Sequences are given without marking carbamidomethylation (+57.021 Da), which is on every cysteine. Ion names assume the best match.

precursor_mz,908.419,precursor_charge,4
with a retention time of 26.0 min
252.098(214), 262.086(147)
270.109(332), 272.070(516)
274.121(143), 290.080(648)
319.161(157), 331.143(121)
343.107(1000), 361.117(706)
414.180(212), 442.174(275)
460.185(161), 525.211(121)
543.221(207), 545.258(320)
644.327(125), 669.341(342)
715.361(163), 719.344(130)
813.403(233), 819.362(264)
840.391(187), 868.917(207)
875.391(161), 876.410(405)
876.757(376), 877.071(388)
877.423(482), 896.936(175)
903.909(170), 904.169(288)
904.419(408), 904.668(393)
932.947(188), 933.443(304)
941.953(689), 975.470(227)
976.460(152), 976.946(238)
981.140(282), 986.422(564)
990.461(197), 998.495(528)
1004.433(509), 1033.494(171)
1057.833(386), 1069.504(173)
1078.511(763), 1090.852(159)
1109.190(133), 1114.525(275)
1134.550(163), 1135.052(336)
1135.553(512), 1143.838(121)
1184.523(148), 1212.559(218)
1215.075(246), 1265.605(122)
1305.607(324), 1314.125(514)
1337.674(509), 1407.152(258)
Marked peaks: y3 at 319.161; y8 at 819.362; y9 at 975.470; y12 at 1337.674; y12^2+ at 669.341; y14^2+ at 813.403; y16^2+ at 941.953; y17^2+ at 998.495; y18^2+ at 1078.511; y18^3+ at 719.344; y19^2+ at 1135.052; y20^2+ at 1215.075; y22^2+ at 1314.125; y22^3+ at 876.410; y24^2+ at 1407.152; y25^3+ at 981.140; y27^3+ at 1057.833; y28^3+ at 1090.852; y29^3+ at 1114.525; b2 at 290.080; b3 at 361.117; b4 at 460.185; b8 at 875.391; b9 at 1004.433; y15-NH3^2+ at 868.917; y16-H2O^2+ at 932.947; y16-NH3^2+ at 933.443; y18-H2O^2+ at 1069.504; y22-NH3^2+ at 1305.607; b2-H2O at 272.070; b3-H2O at 343.107; b4-H2O at 442.174; b5-H2O at 543.221; b9-H2O at 986.422; b11-H2O at 1184.523; a2 at 262.086; p-H2O^4+ at 903.909; p-NH3^4+ at 904.169; CL internal at 274.121; CAV internal at 331.143; PVCG internal at 414.180; p-NH3^4+ iso1 at 904.419; p-NH3^4+ iso2 at 904.668; y19^2+ iso1 at 1135.553
Top candidate: ECAVTEKGEPTCLCIEQCKPHKRPVCGSN(+0.98)GK - very high, 99%
Mods: deamidation on N29; Backbone bonds with an ion: 17 of 30; Species: Homo sapiens; Residues whose order the peaks leave open: E1-C2, T5-E6, P10-T11, E16-Q17, C18-K19, P20-K22, P24-S28, N29-K31

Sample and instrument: The sample analysed here came from Homo sapiens. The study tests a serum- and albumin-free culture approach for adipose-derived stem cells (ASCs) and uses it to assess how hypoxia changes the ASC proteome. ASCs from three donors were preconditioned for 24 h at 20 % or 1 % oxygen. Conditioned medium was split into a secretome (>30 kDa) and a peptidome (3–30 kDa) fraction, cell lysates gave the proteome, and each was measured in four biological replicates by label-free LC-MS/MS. Sample details: strain: primary adipose-derived stem cells; medium: StemPro E8 serum- and albumin-free medium; time: 24 h preconditioning; method: nanoUPLC C18 reversed phase, Q Exactive Plus, positive mode, label-free. Digestion enzyme: trypsin. Spectra were acquired by HCD fragmentation.